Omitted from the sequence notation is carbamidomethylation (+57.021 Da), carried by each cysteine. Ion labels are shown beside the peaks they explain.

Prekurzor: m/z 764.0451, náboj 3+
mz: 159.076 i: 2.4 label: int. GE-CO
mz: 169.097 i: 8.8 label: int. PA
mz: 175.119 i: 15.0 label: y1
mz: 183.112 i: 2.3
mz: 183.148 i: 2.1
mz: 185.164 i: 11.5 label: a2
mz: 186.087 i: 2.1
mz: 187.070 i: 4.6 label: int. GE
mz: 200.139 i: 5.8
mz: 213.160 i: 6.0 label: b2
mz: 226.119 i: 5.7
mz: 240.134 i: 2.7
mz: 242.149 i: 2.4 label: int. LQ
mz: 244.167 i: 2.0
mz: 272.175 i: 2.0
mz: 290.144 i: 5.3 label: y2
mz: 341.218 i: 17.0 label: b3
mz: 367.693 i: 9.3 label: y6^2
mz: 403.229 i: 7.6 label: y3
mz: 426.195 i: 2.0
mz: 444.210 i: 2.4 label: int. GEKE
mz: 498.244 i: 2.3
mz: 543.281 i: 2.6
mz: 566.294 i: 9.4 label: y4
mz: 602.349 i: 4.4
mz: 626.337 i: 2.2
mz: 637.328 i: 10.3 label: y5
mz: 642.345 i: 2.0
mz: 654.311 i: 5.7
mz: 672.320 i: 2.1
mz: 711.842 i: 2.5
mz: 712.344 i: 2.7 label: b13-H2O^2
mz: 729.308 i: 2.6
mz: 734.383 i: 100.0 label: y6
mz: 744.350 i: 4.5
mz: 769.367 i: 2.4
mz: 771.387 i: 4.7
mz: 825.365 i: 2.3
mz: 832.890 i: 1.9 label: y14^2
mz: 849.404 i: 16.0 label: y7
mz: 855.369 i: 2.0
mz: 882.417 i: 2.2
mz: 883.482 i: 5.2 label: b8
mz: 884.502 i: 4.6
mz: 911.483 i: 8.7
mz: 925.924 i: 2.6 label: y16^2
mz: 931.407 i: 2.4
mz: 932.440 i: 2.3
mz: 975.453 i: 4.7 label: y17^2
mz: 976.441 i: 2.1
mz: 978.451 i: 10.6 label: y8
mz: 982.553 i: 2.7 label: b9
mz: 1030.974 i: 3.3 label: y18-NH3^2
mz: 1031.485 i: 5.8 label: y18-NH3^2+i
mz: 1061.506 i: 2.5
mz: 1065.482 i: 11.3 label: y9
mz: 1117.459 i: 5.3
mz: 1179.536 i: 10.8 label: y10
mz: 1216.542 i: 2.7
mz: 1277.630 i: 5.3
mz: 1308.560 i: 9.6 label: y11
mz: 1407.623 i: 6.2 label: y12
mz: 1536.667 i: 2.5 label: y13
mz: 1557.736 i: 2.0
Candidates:
  VLQVGEKEVENSEDPAYIDR [0.99]
Modifications: none; Chemical formula: C98H156N26O37; Cleavages seen: 17 of 19; Organism: Mytilus edulis; Order not fixed by the main ion series: V1-L2, G5-E6

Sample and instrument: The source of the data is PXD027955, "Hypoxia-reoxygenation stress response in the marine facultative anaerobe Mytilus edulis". This sample is of Mytilus edulis origin. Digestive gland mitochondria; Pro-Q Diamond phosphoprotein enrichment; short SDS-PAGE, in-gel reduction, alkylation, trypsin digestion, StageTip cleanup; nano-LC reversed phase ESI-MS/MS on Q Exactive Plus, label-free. Recorded for this sample: material: digestive gland mitochondria; extract: phosphoprotein enrichment; treatment: normoxic control. Cleaved with trypsin.